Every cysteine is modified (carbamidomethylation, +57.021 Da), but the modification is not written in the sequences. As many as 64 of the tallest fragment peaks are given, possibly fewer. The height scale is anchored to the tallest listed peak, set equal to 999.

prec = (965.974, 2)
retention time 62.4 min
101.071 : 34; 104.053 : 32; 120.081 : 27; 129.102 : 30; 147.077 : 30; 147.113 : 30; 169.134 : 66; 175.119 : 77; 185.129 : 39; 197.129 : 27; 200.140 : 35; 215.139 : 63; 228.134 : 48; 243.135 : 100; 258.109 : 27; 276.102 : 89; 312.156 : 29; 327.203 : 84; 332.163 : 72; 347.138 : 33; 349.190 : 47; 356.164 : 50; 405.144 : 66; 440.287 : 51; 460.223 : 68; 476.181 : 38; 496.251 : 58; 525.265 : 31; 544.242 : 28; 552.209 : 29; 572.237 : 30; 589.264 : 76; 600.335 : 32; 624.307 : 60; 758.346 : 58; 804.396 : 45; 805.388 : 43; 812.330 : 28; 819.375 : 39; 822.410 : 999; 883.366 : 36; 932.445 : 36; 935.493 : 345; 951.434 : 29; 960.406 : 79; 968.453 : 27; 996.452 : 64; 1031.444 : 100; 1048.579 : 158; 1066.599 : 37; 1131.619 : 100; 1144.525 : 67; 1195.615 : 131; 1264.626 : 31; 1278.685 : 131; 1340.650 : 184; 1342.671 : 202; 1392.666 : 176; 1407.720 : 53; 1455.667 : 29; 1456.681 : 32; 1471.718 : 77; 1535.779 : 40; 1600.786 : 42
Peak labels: immonium Q = 101.071, immonium M = 104.053, immonium F = 120.081, y1 = 175.119, b2 = 185.129, int QE = 258.109, int M[Oxidation]Q = 276.102, b3 = 332.163, int AM[Oxidation]Q = 347.138, int M[Oxidation]QE = 405.144, b4 = 460.223, int AM[Oxidation]QE = 476.181, y4 = 496.251, b5-CH4SO = 525.265, int M[Oxidation]QEF = 552.209, b5-NH3 = 572.237, b5 = 589.264, y6 = 624.307, y8-H2O = 804.396, y8-NH3 = 805.388, b7-CH4SO = 819.375, y8 = 822.410, b7 = 883.366, y9 = 935.493, a8 = 968.453, b8 = 996.452, y10 = 1048.579, y11-CH4SO = 1131.619, y11 = 1195.615, y12-CH4SO = 1278.685, y12 = 1342.671, y13-CH4SO = 1407.720, y13 = 1471.718, y14-CH4SO = 1535.779
Top hit: LAM[Oxidation]QEFM[Oxidation]ILPTGASSFR
Est. probability: 0.99
PTMs: oxidation on M3 and oxidation on M7
Calculated monoisotopic mass: 1929.9329 Da
Bonds covered: 11 of 16
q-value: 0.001
Neutral mass: 1929.933 Da
Order not fixed by the main ion series: L1-A2, P10-T11, G12-A13, S14-F16

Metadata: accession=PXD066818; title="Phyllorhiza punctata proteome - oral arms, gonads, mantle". Experimental condition: organism: Phyllorhiza punctata; material: mantle; setting: aquarium-maintained adults. Proteins were subjected to digestion with trypsin. Data were collected on Q Exactive HF.